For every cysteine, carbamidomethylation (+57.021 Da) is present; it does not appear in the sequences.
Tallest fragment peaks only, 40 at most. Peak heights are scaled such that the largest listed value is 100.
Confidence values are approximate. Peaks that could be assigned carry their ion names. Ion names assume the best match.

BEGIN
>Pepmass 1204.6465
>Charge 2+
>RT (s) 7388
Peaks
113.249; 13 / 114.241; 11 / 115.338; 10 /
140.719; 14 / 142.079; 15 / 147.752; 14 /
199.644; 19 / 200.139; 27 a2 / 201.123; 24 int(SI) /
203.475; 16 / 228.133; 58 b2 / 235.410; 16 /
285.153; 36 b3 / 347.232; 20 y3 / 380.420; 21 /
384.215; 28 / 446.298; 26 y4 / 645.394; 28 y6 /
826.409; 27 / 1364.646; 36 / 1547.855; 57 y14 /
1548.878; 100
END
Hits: {"NIGVSNFEPEHLEALLAQVSIK": "90%"}
Chemical formula: C108H174N28O34
Explained intensity: 45%
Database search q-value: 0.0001
Order not shown by the fragments: N1-I2, V4-E8, P9-L16, A17-Q18, S20-K22

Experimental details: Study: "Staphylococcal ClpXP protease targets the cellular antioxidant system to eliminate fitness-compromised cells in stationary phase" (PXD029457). The biological material was derived from Staphylococcus aureus. Proteins were cut into peptides with trypsin. The data come from Orbitrap Fusion Lumos.